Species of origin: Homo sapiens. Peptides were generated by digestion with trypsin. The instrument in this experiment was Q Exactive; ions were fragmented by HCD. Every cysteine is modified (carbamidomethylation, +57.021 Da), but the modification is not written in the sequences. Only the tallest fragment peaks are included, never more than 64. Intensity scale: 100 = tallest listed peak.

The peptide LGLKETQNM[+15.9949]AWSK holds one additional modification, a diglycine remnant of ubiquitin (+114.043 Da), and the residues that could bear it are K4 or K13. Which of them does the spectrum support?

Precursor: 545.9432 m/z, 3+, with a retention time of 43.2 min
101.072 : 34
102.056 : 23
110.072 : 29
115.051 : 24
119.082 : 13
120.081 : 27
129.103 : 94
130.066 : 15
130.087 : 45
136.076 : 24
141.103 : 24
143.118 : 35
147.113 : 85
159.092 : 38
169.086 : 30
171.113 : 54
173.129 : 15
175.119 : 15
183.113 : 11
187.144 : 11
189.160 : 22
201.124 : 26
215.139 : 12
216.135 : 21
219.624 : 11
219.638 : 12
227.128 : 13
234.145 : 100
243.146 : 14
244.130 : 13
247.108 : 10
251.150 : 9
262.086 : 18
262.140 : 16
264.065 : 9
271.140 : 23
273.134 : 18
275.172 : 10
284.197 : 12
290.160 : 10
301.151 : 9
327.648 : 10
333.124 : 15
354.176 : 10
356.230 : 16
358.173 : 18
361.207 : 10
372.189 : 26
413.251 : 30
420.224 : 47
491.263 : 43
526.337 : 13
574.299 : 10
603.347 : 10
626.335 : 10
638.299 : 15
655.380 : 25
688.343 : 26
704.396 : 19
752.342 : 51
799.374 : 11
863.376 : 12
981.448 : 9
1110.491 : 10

Ion evidence (y1 at 147.113, y2 at 234.145 and y3 at 420.224) fits K4, not K13. Assigned site K4: LGLK[+114.0429]ETQNM[+15.9949]AWSK.

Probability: 99%
Peak labels:
y1 147.11
y2 234.15
y3 420.22
y4 491.26
y5 638.30
y6 752.34
y8 981.45
y9 1110.49
b2 171.11
b3 284.20
b4 526.34
b5 655.38
y1-H2O 129.10
y1-NH3 130.09
y2-H2O 216.14
y5-CH4SO 574.30
y6-CH4SO 688.34
y7-NH3 863.38
a2 143.12
NM[+15.9949] internal 262.09
NM[+15.9949]A internal 333.12
K[+114.0429]E-H2O internal 354.18
LK[+114.0429] internal 356.23
K[+114.0429]E internal 372.19
GLK[+114.0429] internal 413.25
imm. Q 101.07
imm. E 102.06
imm. W 159.09